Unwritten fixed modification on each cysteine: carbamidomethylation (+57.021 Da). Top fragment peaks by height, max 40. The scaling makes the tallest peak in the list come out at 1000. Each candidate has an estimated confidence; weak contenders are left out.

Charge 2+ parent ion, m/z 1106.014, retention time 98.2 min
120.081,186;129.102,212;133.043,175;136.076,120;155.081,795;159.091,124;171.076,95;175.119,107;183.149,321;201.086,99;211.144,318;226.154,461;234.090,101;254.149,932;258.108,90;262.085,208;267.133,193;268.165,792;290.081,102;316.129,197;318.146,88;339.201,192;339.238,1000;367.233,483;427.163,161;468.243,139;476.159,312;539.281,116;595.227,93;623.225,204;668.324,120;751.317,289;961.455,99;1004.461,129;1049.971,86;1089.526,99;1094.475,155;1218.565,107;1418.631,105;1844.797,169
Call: IPGVPW[Dioxidation]CFKPLQEAECTF, 40% / other, 60%
Measured neutral mass: 2210.013 Da
Fragment annotation: F immonium 120.081, C(cam) immonium 133.043, W immonium 159.091, a2 183.149, b2 211.144, internal-PGV 254.149, y2 267.133, b3 268.165, internal-PLQ 339.201, a4 339.238, b4 367.233, y3 427.163, internal-PLQE 468.243, internal-PW[Dioxidation]C 476.159, internal-PLQEA 539.281, internal-PW[Dioxidation]CF 623.225, internal-PLQEAE 668.324, internal-PW[Dioxidation]CFK 751.317, y9 1094.475, y14 1844.797

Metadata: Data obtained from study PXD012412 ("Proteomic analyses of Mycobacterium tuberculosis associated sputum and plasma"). Species in the dataset: Mycobacterium tuberculosis and Homo sapiens. The sample: extract: FASP tryptic digest. The proteins were cleaved with trypsin. Acquired on Q Exactive with HCD.